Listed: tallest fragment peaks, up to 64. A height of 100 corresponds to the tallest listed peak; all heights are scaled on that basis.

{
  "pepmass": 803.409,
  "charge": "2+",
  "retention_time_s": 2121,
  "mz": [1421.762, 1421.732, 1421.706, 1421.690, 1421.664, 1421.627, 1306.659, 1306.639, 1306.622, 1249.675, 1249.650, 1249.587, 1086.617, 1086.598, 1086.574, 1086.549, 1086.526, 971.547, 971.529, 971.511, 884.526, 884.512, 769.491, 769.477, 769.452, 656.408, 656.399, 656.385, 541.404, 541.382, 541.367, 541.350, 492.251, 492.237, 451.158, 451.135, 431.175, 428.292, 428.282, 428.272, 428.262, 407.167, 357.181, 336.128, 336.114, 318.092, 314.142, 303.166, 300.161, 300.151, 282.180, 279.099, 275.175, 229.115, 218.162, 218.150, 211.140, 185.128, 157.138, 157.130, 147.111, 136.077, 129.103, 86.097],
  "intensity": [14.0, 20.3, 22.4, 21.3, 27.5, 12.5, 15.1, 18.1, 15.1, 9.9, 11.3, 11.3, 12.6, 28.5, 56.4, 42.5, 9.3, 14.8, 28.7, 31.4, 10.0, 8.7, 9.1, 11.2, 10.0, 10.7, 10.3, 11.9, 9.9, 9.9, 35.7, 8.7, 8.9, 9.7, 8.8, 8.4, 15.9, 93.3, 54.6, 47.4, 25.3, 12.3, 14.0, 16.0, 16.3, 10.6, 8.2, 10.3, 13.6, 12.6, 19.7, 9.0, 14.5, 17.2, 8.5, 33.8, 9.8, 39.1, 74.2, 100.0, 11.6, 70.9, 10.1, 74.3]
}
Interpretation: AIDGYDSDLDLPLAK
Probability correct: 0.99
Modified residues: none; Molecular formula: C71H112N16O26; Theoretical neutral mass: 1604.7934 Da; Backbone bonds with an ion: 12 of 14; Protein match: VCBS repeat-containing protein (SGL43_01543, A0ABN8V0A0); Position in protein: 297-311; Measured neutral mass: 1604.803 Da
Annotated peaks: 86.10 [imm. L/I], 136.08 [imm. Y], 1086.57 [y10], 428.28 [y4], 185.13 [b2], 541.37 [y5], 218.15 [y2], 1421.69 [y13], 282.18 [int. PLA], 431.18 [int. DSDL], 1306.66 [y12], 971.55 [y9], 357.18 [b4], 300.15 [b3], 147.11 [y1], 1249.65 [y11], 769.48 [y7], 318.09 [int. DSD], 656.40 [y6], 129.10 [y1-18], 884.51 [y8]

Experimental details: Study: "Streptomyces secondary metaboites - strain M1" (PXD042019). The sample was obtained from Streptomyces globisporus. Recorded for this sample: strain: M1 (rhizosphere isolate); material: mycelium (intracellular proteins); time: 3 days; extract: tryptic/Lys-C peptides of TCA-precipitated protein. The peptides come from proteins digested with trypsin. Analysis was carried out on TripleTOF 5600.